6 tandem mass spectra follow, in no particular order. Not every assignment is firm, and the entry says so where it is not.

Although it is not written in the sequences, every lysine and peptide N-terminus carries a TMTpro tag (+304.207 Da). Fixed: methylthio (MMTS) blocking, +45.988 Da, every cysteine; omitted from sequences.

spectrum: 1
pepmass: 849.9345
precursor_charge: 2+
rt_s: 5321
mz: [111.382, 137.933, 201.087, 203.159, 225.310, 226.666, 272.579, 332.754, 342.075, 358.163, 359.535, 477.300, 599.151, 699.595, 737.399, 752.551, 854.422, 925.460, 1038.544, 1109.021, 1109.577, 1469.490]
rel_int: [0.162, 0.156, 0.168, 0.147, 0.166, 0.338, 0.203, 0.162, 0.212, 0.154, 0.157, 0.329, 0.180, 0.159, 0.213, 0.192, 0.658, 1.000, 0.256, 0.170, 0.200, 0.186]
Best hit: TAFDDAIAELDTL (0.80) / none of these (0.20)
Peak identities: b2 +TA = 477.30 | b5 +FDD = 854.42 | b6 +A = 925.46 | b7 +I = 1038.54 | b8 +A = 1109.58 | int AE = 201.09 | int ELD = 358.16

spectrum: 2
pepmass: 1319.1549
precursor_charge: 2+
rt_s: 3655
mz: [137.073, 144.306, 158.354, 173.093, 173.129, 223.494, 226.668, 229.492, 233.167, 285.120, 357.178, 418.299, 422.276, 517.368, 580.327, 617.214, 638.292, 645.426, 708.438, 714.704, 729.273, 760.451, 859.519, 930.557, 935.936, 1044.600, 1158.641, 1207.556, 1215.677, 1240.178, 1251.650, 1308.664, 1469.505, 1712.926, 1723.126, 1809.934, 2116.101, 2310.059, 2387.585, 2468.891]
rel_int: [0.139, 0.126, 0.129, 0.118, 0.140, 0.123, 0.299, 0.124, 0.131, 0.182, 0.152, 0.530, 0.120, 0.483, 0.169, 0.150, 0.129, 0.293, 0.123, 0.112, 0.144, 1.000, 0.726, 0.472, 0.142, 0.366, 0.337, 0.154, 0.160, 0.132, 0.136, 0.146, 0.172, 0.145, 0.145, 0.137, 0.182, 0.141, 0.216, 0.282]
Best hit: LVQDVANNTNEEAGDGTTTATVL (0.90)
Calculated monoisotopic mass: 2636.3102 Da; Bond coverage: 8 of 22; Source protein: 60 kDa heat shock protein, mitochondrial (HSPD1, P10809)
Peak identities: b1 +L = 418.30 | b2 +V = 517.37 | b3 +Q = 645.43 | b4 +D = 760.45 | b5 +V = 859.52 | b6 +A = 930.56 | b7 +N = 1044.60 | b8 +N = 1158.64 | int TA = 173.09

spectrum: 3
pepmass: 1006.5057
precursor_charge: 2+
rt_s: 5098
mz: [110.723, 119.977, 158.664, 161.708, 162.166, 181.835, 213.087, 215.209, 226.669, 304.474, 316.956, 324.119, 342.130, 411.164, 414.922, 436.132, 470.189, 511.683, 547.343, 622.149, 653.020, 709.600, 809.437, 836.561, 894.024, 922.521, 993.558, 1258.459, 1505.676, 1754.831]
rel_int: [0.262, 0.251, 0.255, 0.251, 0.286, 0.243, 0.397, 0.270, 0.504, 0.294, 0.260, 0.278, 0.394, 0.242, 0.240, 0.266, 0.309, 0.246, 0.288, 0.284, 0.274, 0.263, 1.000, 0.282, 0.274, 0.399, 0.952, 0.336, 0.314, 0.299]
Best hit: EIFDIAFPDEQAEAL (0.75) / none of these (0.25)
Peak identities: b2 +EI = 547.34 | b4 +FD = 809.44 | b5 +I = 922.52 | b6 +A = 993.56 | int PDE-H2O = 324.12 | int PDE = 342.13 | int PDEQ = 470.19

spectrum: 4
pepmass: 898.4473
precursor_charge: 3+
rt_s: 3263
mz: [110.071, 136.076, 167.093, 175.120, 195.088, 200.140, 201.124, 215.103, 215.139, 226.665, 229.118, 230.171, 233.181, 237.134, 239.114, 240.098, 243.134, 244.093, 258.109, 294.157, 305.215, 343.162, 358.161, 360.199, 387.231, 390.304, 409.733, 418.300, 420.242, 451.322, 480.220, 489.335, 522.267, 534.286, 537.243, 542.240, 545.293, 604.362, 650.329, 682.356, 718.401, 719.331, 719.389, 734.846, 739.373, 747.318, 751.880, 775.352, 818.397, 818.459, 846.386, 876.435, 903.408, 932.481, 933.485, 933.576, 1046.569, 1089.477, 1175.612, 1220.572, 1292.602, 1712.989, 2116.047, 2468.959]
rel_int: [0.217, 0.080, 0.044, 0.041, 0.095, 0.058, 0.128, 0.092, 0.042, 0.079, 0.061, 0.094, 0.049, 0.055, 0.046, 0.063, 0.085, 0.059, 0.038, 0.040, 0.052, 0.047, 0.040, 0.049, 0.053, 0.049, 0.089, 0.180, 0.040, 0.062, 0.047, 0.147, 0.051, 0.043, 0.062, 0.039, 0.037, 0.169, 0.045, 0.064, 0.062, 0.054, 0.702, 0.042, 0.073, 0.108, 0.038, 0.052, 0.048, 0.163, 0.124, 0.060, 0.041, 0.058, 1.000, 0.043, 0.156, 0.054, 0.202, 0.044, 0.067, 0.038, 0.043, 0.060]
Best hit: LADDVDLEQVANETHGHVGADLA (0.99)
Calculated monoisotopic mass: 2692.3265 Da; Bond coverage: 13 of 22; Source protein: Transitional endoplasmic reticulum ATPase (VCP, P55072)
Peak identities: y6 = 545.29 | y7 +H = 682.36 | y8 +G = 739.37 | y9 +H = 876.44 | y12 +NET = 1220.57 | b1 +L = 418.30 | b2 +A = 489.34 | b3 +D = 604.36 | b4 +D = 719.39 | b5 +V = 818.46 | b6 +D = 933.49 | b7 +L = 1046.57 | b8 +E = 1175.61 | a1 = 390.30 | int HG-CO = 167.09 | int HG = 195.09 | int DL-CO = 201.12 | int DV = 215.10 | int LE-CO = 215.14 | int DL = 229.12 | int HV = 237.13 | int TH = 239.11 | int EQ-H2O = 240.10 | int LE = 243.13 | int NE = 244.09 | int EQ = 258.11 | int GHV = 294.16 | int VGAD = 343.16 | int DLE = 358.16 | imm(H) = 110.07 | tag ion = 305.22

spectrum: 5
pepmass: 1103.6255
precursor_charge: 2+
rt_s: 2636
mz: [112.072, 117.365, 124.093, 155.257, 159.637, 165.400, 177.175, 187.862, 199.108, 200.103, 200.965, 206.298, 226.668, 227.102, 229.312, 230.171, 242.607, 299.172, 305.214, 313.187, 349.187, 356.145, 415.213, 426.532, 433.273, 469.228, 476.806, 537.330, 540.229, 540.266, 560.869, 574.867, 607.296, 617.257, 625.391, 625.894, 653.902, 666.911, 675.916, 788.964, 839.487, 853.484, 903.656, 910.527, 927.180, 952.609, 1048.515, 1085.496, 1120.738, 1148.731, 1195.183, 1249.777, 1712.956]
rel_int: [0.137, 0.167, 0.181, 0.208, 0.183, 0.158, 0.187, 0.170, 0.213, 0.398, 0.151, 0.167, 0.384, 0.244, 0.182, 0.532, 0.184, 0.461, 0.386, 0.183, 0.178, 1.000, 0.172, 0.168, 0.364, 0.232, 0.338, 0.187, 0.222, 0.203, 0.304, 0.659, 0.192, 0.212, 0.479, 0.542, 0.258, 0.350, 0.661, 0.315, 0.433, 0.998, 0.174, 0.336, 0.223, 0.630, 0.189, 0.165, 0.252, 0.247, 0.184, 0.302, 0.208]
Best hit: QSKPVTTPEEIAQVA (0.99)
Calculated monoisotopic mass: 2205.2502 Da; Bond coverage: 7 of 14; Source protein: 60 kDa heat shock protein, mitochondrial (HSPD1, P10809)
Peak identities: b1 +Q = 433.27 | b3 +SK = 952.61 | b5 +PV = 1148.73 | b6 +T = 1249.78 | b7(2+) +T = 675.92 | b9(2+) +PE = 788.96 | b10(2+) +E = 853.48 | y3-H2O = 299.17 | b7-H2O(2+) = 666.91 | a5 = 1120.74 | int IAQ = 313.19 | int PEE = 356.15 | int PEEI = 469.23 | int PEEIA = 540.27 | tag ion = 305.21

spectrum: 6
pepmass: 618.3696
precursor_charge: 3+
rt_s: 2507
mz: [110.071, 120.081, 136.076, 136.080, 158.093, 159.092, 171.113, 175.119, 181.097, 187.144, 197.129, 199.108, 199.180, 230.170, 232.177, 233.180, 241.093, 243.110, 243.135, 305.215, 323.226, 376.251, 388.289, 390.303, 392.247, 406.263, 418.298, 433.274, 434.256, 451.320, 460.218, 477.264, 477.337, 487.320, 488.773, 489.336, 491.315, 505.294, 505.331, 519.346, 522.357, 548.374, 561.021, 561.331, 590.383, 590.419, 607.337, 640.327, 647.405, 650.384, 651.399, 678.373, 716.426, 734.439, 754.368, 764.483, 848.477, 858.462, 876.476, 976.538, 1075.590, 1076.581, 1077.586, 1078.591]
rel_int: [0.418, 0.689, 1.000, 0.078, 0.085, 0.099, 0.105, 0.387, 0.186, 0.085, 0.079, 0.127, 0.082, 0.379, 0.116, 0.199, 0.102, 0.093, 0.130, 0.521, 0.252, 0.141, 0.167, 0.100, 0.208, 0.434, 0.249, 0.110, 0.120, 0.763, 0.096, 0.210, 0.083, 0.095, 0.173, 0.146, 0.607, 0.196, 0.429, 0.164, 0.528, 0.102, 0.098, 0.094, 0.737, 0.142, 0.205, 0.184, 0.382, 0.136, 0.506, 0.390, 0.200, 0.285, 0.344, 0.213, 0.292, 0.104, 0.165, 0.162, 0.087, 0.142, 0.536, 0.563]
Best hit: SVVGSNQLIEAK (0.99)
Calculated monoisotopic mass: 1852.0915 Da; Bond coverage: 11 of 11; Source protein: Septin-2 (SEPTIN2, Q15019)
Peak identities: y1 +K = 451.32 | y2 +A = 522.36 | y3 +E = 651.40 | y4 +I = 764.48 | b1 +S = 392.25 | b2 +V = 491.32 | b3 +V = 590.38 | b4 +G = 647.41 | b5 +S = 734.44 | b6 +N = 848.48 | b7 +Q = 976.54 | y2-NH3 = 505.33 | b5-H2O = 716.43 | tag ion = 305.22

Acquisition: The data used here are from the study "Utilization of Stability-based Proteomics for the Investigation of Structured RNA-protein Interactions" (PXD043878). Organism(s): Homo sapiens. Sample details: strain: LNCaP; material: nuclear lysate. The peptides result from digestion with trypsin. MS2 spectra: HCD, acquired on Orbitrap Exploris 480.